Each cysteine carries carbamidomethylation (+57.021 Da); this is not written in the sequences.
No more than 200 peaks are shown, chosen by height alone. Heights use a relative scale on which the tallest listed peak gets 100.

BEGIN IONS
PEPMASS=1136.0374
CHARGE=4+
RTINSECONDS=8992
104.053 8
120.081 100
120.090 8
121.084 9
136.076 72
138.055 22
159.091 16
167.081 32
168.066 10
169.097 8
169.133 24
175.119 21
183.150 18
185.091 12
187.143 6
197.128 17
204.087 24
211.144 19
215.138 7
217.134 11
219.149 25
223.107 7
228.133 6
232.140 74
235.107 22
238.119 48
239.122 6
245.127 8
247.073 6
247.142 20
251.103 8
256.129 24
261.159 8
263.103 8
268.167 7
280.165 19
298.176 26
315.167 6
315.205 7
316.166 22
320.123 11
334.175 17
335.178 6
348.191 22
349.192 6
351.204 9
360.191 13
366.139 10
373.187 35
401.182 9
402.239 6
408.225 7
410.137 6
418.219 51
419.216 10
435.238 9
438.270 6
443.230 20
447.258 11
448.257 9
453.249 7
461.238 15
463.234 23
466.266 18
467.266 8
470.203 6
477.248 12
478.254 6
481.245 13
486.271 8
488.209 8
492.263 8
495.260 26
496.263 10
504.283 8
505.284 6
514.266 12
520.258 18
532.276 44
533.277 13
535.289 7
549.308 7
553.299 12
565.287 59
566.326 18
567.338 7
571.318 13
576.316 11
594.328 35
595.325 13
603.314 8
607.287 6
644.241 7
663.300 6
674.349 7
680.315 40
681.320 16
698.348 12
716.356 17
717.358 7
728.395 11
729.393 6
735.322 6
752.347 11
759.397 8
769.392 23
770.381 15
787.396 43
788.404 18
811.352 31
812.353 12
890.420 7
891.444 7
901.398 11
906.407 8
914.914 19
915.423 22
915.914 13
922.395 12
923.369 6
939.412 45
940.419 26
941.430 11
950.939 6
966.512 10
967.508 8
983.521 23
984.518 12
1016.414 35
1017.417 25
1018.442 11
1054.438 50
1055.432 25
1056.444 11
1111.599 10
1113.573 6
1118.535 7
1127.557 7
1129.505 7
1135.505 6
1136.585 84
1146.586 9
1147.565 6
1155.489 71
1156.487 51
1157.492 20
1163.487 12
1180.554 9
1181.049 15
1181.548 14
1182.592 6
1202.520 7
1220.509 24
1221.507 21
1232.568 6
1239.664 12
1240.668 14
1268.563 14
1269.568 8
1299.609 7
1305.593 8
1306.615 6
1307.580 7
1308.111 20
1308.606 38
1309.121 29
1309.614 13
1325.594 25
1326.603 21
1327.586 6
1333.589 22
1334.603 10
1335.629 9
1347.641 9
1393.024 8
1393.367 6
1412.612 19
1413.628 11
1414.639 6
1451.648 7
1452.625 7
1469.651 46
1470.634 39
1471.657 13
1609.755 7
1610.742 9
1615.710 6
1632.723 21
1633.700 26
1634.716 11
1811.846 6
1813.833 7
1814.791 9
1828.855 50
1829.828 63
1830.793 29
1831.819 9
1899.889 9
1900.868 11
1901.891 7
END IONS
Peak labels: 175.119 y1 +R, 232.140 y2 +G, 418.219 y3 +W, 565.287 y4 +F, 680.315 y5 +D, 811.352 y6 +M, 939.412 y7 +Q, 1054.438 y8 +D, 1155.489 y9 +T, 1268.563 y10 +L, 1325.594 y11 +G, 663.300 y11^2, 1412.612 y12 +S, 1469.651 y13 +G, 735.322 y13^2, 1632.723 y14 +Y, 914.914 y16^2 +PV, 1180.554 y21^2, 1308.111 y24^2 +PSA, 247.142 b2 +FV, 334.175 b3 +S, 481.245 b4 +F, 594.328 b5 +L, 966.512 b8 +PFQ, 1113.573 b9 +F, 1609.755 b13, 1813.833 b15 +FG, 922.395 y7-NH3, 1307.580 y11-H2O, 1451.648 y13-H2O, 1452.625 y13-NH3, 906.407 y16-NH3^2, 1299.609 y24-NH3^2, 316.166 b3-H2O, 463.234 b4-H2O, 576.316 b5-H2O, 1182.592 b10-H2O, 219.149 a2, 453.249 a4, 167.081 internal PS-H2O, 169.097 internal AP, 169.133 internal PV-CO, 183.150 internal LP-CO, 185.091 internal PS, 187.143 internal LT-CO, 197.128 internal PV, 211.144 internal LP, 215.138 internal LT, 217.134 internal PF-CO, 223.107 internal SY-CO, 235.107 internal SF, 238.119 internal PSA-H2O, 245.127 internal PF, 247.073 internal MD, 251.103 internal SY, 256.129 internal PSA, 261.159 internal FL, 263.103 internal DF, 268.167 internal GLP, 280.165 internal LPS-H2O, 298.176 internal LPS, 315.167 internal GSGL, 320.123 internal DFG, 348.191 internal SFL, 360.191 internal PVY, 373.187 internal PFQ, 410.137 internal YMD, 447.258 internal VSFL, 461.238 internal PLSY, 466.266 internal PSAPL, 486.271 internal LPFQ, 505.284 internal FLPF, 520.258 internal PFQF, 532.276 internal PLSYA, 553.299 internal PSAPLS, 607.287 internal PFQFS, 104.053 imm(M), 120.081 imm(F), 136.076 imm(Y), 159.091 imm(W), 121.084 imm(F)+i, 239.122 internal PSA-H2O+i, 335.178 b3+i, 349.192 internal SFL+i, 467.266 internal PSAPL+i, 533.277 internal PLSYA+i, 595.325 b5+i, 681.320 y5+i, 812.353 y6+i, 915.423 y16^2+i, 940.419 y7+i, 941.430 y7+2i, 967.508 b8+i, 1055.432 y8+i, 1056.444 y8+2i, 1156.487 y9+i, 1157.492 y9+2i, 1181.049 y21^2+i, 1181.548 y21^2+2i, 1269.568 y10+i, 1308.606 y24^2+i, 1326.603 y11+i
Candidate: FVSFLPFQFSYMDFGLPSAPLSYAPVYGSGLTDQMDFWGR
ID confidence: 99%
Other possibilities: none in contention
Modified residues: none
Chemical formula: C217H298N46O58S2
Calculated monoisotopic mass: 4540.1225 Da
Intensity explained: 60%
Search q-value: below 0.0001
Neutral mass: 4540.120 Da

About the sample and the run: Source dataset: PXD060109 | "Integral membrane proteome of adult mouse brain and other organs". The sample under study is from Mus musculus. The sample: genotype: wild type; material: kidney; extract: integral membrane fraction (carbonate-extracted); time: adult. Cleavage enzyme: trypsin.